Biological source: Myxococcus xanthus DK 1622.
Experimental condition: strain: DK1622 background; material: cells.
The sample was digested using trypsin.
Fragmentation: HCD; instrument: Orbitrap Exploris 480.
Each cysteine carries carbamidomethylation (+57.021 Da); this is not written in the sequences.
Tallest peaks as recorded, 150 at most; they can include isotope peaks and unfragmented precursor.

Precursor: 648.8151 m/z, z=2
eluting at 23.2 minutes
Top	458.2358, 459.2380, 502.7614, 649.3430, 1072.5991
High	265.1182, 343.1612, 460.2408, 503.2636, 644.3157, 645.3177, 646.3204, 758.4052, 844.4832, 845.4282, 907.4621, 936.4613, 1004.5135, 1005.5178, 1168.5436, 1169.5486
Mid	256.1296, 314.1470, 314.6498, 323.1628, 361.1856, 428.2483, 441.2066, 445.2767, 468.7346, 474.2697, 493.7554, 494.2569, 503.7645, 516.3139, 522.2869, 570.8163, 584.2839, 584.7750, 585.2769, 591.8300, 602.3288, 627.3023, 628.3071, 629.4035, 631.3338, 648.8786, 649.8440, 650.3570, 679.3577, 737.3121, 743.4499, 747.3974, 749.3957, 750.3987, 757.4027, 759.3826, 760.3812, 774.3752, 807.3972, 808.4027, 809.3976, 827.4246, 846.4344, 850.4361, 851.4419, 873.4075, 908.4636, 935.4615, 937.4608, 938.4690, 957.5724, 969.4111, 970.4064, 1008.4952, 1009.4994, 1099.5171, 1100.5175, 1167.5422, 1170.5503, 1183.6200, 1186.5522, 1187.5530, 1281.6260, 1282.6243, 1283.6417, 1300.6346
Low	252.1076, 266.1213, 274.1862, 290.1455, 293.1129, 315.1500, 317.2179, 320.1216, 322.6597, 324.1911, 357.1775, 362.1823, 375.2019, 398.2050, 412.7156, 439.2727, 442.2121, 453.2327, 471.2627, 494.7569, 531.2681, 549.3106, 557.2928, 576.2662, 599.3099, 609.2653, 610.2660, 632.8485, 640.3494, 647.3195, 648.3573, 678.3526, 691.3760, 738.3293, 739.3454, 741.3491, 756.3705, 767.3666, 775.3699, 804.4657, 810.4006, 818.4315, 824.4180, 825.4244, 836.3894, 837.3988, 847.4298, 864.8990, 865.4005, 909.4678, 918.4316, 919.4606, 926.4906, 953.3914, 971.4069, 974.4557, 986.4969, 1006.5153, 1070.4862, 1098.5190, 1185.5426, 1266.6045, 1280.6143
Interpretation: EYPGTFQLDAR
Match probability: 0.99
Theoretical neutral mass: 1295.6146 Da | Cleavages seen: 8 of 10 | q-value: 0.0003 | Residues whose order the peaks leave open: D9-R11
Fragment annotation: 256.1296 -> int PGT, 265.1182 -> a(2)+, 266.1213 -> a(2)+ isotope, 293.1129 -> b(2)+, 357.1775 -> int QLD, 361.1856 -> y(3)+, 375.2019 -> y(6)++, 474.2697 -> y(4)+, 493.7554 -> y(9)-H2O++, 494.2569 -> y(9)-H2O++ isotope, 494.7569 -> y(9)-H2O++ 2nd isotope, 502.7614 -> y(9)++, 503.2636 -> y(9)++ isotope, 503.7645 -> y(9)++ 2nd isotope, 584.2839 -> y(10)++, 602.3288 -> y(5)+, 749.3957 -> y(6)+, 750.3987 -> y(6)+ isotope, 850.4361 -> y(7)+, 851.4419 -> y(7)+ isotope, 907.4621 -> y(8)+, 908.4636 -> y(8)+ isotope, 909.4678 -> y(8)+ 2nd isotope, 918.4316 -> b(8)-H2O+, 936.4613 -> b(8)+, 937.4608 -> b(8)+ isotope, 938.4690 -> b(8)+ 2nd isotope, 986.4969 -> y(9)-H2O+, 1004.5135 -> y(9)+, 1005.5178 -> y(9)+ isotope, 1006.5153 -> y(9)+ 2nd isotope
Looks chimeric with: VVVNHEEQYSIWPADR (3+, m/z 647.98): 290.1455 -> y(2)+, 458.2358 -> y(4)+, 549.3106 -> b(5)+, 644.3157 -> y(5)+, 678.3526 -> b(6)+, 757.4027 -> y(6)+, 807.3972 -> b(7)+, 935.4615 -> b(8)+, 1098.5190 -> b(9)+